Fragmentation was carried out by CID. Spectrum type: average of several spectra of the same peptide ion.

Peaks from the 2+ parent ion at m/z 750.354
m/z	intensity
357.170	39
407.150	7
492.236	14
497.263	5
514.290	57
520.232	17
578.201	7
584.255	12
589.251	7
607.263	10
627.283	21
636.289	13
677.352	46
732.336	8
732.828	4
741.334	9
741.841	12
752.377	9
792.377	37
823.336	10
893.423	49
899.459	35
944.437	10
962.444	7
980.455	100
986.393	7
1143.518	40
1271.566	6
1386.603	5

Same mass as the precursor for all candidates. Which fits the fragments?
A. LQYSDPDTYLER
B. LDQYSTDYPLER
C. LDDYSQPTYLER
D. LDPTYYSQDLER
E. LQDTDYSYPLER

LDQYSTDYPLER, option B. How many b and y ions match? 4 for A, 14 for B, 4 for C, 3 for D and 7 for E.

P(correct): 99%
Peaks accounted for: 514.290 (y4) | 677.352 (y5) | 792.377 (y6) | 893.423 (y7) | 980.455 (y8) | 1143.518 (y9) | 1271.566 (y10) | 636.289 (y10++) | 1386.603 (y11) | 357.170 (b3) | 520.232 (b4) | 607.263 (b5) | 823.336 (b7) | 986.393 (b8) | 497.263 (y4-NH3) | 962.444 (y8-H2O) | 627.283 (y10-H2O++) | 589.251 (b5-H2O) | 492.236 (a4) | 741.334 (precursor-H2O++) | 407.150 (internal-DQY) | 741.841 (precursor-H2O++ M+1)